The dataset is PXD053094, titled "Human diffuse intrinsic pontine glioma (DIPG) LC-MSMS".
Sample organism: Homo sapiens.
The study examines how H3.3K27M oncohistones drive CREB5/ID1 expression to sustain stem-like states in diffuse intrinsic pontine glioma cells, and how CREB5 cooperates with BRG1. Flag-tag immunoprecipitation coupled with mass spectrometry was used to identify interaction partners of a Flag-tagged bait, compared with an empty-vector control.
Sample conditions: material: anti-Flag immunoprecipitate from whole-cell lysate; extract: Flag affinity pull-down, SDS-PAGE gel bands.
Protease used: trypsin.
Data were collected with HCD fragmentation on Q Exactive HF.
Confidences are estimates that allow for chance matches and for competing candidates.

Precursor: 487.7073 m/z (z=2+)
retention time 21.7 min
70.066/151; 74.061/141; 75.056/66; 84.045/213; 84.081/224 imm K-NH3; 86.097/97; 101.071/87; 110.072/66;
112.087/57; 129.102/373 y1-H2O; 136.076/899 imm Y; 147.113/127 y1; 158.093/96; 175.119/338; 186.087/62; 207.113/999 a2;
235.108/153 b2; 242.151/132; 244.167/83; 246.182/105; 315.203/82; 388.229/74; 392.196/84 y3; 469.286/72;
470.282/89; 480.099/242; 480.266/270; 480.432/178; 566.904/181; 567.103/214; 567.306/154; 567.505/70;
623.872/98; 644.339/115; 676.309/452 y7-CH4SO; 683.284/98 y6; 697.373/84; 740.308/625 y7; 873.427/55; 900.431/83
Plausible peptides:
1. AYGGSM[+15.9949]C[+71.0371]AK, probability 60%